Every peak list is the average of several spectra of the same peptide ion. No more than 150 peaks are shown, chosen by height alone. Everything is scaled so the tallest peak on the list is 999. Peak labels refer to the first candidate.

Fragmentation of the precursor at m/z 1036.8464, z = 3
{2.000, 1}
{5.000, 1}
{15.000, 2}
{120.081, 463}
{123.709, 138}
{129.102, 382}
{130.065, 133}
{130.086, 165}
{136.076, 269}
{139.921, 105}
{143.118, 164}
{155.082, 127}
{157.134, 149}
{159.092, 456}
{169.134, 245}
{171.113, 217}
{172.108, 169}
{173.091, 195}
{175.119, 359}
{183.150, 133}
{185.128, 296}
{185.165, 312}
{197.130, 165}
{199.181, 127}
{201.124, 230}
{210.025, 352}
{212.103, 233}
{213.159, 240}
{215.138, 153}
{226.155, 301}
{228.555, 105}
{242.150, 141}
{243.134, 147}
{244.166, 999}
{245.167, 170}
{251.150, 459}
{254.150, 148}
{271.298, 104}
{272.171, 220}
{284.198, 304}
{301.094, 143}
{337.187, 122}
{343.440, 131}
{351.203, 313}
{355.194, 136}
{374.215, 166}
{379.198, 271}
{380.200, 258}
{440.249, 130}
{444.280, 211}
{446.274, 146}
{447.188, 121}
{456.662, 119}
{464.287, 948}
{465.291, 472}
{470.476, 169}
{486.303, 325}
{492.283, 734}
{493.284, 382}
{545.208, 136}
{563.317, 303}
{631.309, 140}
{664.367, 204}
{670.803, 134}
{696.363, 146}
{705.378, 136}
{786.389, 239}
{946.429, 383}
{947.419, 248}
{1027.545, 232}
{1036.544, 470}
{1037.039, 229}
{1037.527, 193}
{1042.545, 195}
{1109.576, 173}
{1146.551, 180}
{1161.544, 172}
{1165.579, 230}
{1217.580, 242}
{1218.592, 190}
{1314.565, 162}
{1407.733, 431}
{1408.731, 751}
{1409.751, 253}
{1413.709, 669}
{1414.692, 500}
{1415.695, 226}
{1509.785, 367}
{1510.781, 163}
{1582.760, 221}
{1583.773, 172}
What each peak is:
- y1 +R, 175.119
- y3 +AQ, 374.215
- y6 +PEW, 786.389
- y7 +C(+57.02), 946.429
- y10 +GTL, 1217.580
- y12 +PV, 1413.709
- b2 +HL, 251.150
- b10, 1109.576
- b14, 1582.760
- y13-NH3, 1509.785
- int(PVG), 254.150
- int(PVGT), 355.194
- immonium F, 120.081
- immonium W, 159.092
- y7 13C, 947.419
- y10 13C, 1218.592
- y12 13C, 1414.692
- y12 13C2, 1415.695
- y13-NH3 13C, 1510.781
- b14 13C, 1583.773
Top candidate: HLPSPLFTDTWTADIPVGTLC(+57.02)PEWAQR [0.90]
Modified residues: carbamidomethylation on C21
Chemical formula: C142H210N36O41S
Calculated mass: 3107.5175 Da
Share of listed intensity explained: 26%
Backbone bonds with an ion: 9 of 26
Organism: Escherichia coli
Order not fixed by the main ion series: H1-L2, P3-T10, W11-D14, P16-V17, G18-L20, P22-W24, A25-Q26

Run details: The specimen is from Escherichia coli. The peptide ions were fragmented by HCD.